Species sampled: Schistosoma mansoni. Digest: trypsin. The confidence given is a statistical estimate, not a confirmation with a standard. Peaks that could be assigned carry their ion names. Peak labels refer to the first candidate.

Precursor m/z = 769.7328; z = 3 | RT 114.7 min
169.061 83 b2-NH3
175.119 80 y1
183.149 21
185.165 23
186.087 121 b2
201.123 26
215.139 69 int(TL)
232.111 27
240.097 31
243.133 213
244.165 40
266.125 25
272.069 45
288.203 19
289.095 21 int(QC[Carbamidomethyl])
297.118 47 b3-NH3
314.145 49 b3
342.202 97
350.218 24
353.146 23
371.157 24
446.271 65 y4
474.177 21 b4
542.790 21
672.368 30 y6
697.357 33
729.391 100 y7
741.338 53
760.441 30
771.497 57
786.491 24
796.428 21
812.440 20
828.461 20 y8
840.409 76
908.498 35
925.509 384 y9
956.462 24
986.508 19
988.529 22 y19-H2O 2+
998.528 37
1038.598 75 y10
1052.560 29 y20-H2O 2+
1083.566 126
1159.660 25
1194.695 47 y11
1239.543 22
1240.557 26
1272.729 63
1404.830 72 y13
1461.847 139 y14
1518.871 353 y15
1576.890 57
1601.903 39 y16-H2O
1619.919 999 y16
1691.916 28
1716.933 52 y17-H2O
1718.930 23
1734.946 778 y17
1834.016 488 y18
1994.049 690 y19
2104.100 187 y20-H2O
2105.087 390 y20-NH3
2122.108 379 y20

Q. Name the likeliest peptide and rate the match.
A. GQQC[Carbamidomethyl]VDTGGPIRIPVGPETLGR
Confidence: 0.99

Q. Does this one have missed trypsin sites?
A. 1 missed: after R12.